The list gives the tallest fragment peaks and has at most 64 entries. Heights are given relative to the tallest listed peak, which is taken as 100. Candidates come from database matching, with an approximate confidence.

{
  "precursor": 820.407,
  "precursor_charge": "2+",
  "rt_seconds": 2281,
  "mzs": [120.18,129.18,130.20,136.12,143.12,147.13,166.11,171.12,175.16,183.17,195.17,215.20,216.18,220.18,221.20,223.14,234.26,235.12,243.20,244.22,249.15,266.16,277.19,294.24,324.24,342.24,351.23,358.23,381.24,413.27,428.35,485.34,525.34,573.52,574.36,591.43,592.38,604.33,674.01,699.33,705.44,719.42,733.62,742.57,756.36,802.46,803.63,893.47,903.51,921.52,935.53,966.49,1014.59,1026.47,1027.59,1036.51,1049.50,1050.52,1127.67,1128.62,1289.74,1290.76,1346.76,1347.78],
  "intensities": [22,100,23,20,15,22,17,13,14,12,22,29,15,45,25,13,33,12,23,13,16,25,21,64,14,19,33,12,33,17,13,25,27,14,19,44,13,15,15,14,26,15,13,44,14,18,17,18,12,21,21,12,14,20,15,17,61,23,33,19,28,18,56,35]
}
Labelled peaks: 147.13 [y1], 234.26 [y2], 381.24 [y3], 591.43 [y5], 705.44 [y6], 921.52 [y8], 1036.51 [y9], 1289.74 [y12], 1346.76 [y13], 674.01 [y13++], 742.57 [y14++], 294.24 [b2], 351.23 [b3], 604.33 [b6], 719.42 [b7], 935.53 [b9], 1049.50 [b10], 525.34 [b10++], 574.36 [y5-NH3], 903.51 [y8-H2O], 129.18 [a1], 266.16 [a2], 802.46 [b8-H2O or y7-H2O], 120.18 [imm(F)], 592.38 [y5 isotope], 1050.52 [b10 isotope], 1290.76 [y12 isotope], 1347.78 [y13 isotope]
Peptide: (cam)-VHGPGVDTDNPLFSK [uncertain] / VH(cam)GPGVDTDNPLFSK [outside chance]
Positional isomers that this scan does not fully resolve.
Neutral mass: 1638.799 Da

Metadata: The sample was prepared from Exaiptasia diaphana. Experimental condition: material: host tissue fraction (symbionts removed). Protein cleavage by trypsin. Peptides were fragmented with HCD and the spectra were recorded on Orbitrap Fusion Lumos. Fragment m/z values are accurate only to about 0.5.